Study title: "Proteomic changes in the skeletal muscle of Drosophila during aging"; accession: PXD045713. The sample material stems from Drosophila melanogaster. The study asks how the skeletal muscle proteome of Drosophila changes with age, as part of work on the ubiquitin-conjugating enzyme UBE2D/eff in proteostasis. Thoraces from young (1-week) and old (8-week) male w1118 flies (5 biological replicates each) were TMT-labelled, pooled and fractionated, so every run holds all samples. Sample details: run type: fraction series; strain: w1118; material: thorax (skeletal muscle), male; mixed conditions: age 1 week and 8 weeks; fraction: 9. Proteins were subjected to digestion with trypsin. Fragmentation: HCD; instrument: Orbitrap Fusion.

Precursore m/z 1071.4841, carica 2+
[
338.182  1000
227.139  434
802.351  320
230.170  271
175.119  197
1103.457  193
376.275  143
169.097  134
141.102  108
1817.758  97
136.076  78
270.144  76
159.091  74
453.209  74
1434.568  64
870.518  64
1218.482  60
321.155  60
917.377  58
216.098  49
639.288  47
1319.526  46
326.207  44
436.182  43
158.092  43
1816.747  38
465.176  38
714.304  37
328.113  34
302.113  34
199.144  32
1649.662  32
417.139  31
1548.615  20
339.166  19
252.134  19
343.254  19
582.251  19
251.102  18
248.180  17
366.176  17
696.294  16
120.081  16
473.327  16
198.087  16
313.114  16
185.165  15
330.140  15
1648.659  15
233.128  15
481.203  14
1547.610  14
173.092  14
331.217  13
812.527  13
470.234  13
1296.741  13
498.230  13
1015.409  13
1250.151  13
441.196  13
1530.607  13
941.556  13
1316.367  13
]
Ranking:
1. [Acetyl]-ALVPATNNTDWDYWDYR (0.99)
Formula: C98H132N24O31; Calculated monoisotopic mass: 2140.9490 Da; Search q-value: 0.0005; Residues the ladder does not order: A1-L2, P4-A5
Peak assignments:
136.076,imm. Y
141.102,internal PA-28
158.092,y1-17
159.091,imm. W
169.097,internal PA
173.092,internal AT
175.119,y1
198.087,internal TN-18
199.144,a2
216.098,internal TN
227.139,b2
252.134,internal PAT-18
270.144,internal PAT
302.113,internal DW
321.155,y2-17
326.207,b3
330.140,internal TNN
338.182,y2
417.139,internal DWD
436.182,y3-17
453.209,y3
465.176,internal WDY
498.230,internal PATNN
639.288,y4
802.351,y5
917.377,y6
1103.457,y7
1218.482,y8
1319.526,y9
1547.610,y11
1548.615,y11 13C
1648.659,y12
1816.747,y14